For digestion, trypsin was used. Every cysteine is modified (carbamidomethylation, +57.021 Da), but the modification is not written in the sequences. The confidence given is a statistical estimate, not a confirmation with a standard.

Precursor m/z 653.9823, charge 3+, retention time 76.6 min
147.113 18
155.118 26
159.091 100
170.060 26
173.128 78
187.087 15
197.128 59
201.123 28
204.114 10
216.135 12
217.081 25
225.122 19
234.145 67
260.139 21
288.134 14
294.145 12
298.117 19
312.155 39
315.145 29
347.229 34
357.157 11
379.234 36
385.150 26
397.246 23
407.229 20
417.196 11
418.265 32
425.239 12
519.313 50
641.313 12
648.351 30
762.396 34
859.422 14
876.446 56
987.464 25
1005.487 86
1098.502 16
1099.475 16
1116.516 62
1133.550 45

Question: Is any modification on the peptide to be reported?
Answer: Yes, this peptide carries cyclisation to pyroglutamate on the N-terminus.

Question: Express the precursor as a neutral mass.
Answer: The m/z less the proton mass (1.00728), all multiplied by 3, is 1958.925 Da.

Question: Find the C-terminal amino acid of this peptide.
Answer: Lysine, K.

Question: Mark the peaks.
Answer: immonium W (159.091), y9 (1005.487), y2 (234.145), y10-NH3 (1116.516), a2 (197.128), y8 (876.446), y5 (519.313), y10 (1133.550), b3 (312.155), y3 (347.229), y7 (762.396), y4 (418.265), y6 (648.351), int. WQ (315.145), y4-NH3^2 (201.123), int. DT (217.081), y9-H2O (987.464), a4 (397.246), int. TW-CO (260.139), b4-H2O (407.229), b2 (225.122), y1 (147.113), int. TW (288.134), y8-NH3 (859.422), b6 (641.313), y2-H2O (216.135), b4 (425.239), b3-H2O (294.145), int. SIDT (417.196)

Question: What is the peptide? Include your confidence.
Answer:
  (-17.03)-QISIDTWQENNETALSK, probability 99%

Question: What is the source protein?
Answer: P-loop containing nucleoside triphosphate hydrolase protein (SMACR_08099, A0A8S8ZKT5), residues 219 to 235.

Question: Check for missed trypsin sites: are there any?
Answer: It has none.

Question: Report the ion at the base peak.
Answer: The peak at m/z 159.091 is the ion immonium W, which here means the immonium ion of tryptophan.

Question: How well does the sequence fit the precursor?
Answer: Error +1.5 ppm vs. calculated m/z 653.9813.